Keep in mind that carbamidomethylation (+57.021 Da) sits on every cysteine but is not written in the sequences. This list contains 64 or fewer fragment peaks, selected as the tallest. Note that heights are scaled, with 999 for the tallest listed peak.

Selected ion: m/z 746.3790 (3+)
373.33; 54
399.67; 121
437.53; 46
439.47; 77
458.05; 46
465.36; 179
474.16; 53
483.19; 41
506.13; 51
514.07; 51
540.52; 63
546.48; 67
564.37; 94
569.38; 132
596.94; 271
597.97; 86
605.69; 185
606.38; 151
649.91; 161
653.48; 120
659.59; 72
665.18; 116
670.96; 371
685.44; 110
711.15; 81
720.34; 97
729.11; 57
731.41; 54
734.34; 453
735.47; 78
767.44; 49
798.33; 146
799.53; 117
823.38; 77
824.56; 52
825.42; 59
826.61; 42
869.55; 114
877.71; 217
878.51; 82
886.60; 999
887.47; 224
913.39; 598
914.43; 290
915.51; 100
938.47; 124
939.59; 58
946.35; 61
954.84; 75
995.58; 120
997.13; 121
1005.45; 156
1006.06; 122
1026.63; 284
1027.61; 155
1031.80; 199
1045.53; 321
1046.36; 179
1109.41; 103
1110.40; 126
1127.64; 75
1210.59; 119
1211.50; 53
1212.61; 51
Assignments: none
Candidate: no reliable match
Measured neutral mass: 2236.115 Da

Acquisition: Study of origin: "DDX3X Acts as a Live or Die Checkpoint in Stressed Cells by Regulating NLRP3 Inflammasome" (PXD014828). Biological source: Mus musculus. Recorded for this sample: material: bone marrow-derived macrophages; extract: antibody immunoprecipitate, in-gel trypsin/LysC digest. Proteins were digested with trypsin. The mass spectrometer was Q Exactive. MS2 resolution: low (0.5 m/z tolerance).